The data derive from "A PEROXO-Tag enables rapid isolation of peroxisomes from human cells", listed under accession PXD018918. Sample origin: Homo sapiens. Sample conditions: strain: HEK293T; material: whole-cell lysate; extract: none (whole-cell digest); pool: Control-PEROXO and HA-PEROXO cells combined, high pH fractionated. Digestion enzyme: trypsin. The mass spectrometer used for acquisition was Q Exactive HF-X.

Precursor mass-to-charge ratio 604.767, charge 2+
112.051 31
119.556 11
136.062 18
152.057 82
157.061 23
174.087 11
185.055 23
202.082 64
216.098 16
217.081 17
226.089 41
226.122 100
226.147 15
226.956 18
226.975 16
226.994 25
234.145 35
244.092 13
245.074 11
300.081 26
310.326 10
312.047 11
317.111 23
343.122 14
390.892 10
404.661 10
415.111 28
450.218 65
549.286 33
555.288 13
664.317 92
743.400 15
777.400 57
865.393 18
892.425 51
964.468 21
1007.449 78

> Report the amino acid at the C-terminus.
Lysine [K].

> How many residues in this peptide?
Peptide length = 11 residues.

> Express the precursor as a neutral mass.
Evaluating 2 × (m/z − 1.00728) gives 1207.519 Da.

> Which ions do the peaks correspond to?
234.145 y2
450.218 y4
549.286 y5
664.317 y6
777.400 y7
892.425 y8
1007.449 y9
202.082 b2
317.111 b3
185.055 b2-17
300.081 b3-17
415.111 b4-17
174.087 a2
217.081 internal SE

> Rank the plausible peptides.
SNDDLDVSESK
Probability: 0.99
Also possible: none close

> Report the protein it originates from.
NAD-dependent protein deacetylase sirtuin-1 (SIRT1, Q96EB6), residues 562 to 572.

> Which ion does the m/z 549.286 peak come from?
m/z 549.286 is y5: the last 5 residues (VSESK), charge 1+.

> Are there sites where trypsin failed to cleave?
No site was missed.

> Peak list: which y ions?
y2, y4, y5, y6, y7, y8 and y9.